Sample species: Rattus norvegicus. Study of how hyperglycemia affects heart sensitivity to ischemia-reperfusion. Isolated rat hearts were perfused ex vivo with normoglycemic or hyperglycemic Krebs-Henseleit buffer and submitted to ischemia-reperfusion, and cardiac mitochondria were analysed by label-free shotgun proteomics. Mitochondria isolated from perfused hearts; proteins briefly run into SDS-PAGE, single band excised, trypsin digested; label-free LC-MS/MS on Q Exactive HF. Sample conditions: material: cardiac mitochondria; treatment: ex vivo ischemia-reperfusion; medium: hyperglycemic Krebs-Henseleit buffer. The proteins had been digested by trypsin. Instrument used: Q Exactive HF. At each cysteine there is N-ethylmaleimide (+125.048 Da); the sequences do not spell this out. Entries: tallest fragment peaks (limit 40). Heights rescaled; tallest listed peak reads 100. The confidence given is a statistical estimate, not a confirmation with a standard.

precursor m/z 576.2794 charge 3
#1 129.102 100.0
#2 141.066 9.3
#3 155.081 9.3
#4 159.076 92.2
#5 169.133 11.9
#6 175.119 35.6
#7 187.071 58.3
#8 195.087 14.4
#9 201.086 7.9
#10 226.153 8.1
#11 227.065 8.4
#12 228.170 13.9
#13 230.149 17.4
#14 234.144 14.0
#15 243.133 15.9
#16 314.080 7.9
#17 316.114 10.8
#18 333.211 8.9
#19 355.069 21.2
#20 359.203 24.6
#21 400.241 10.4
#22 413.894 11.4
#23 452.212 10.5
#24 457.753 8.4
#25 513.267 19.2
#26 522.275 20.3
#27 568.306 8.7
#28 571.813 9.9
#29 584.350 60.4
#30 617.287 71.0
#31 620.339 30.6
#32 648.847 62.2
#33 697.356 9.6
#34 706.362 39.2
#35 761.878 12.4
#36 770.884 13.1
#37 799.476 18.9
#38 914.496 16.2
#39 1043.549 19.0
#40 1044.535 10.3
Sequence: DAEDGPVEDSKPKPSR
P(correct): 0.99
Other possibilities: none in contention
Formula: C71H115N21O29
Calculated monoisotopic mass: 1725.8170 Da
Explained intensity: 63%
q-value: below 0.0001
Protein match: Troponin T, cardiac muscle (Tnnt2, P50753)
Measured neutral mass: 1725.816 Da
Ion assignments: 155.081 (internal GP), 159.076 (a2), 175.119 (y1), 187.071 (b2), 201.086 (internal AE), 226.153 (internal KP), 316.114 (b3), 359.203 (y3), 400.241 (y7 2+), 457.753 (y8 2+), 513.267 (y9-H2O 2+), 522.275 (y9 2+), 571.813 (y10 2+), 584.350 (y5), 620.339 (y11 2+), 648.847 (y12 2+), 697.356 (y13-H2O 2+), 706.362 (y13 2+), 761.878 (y14-H2O 2+), 770.884 (y14 2+), 799.476 (y7), 914.496 (y8), 1043.549 (y9)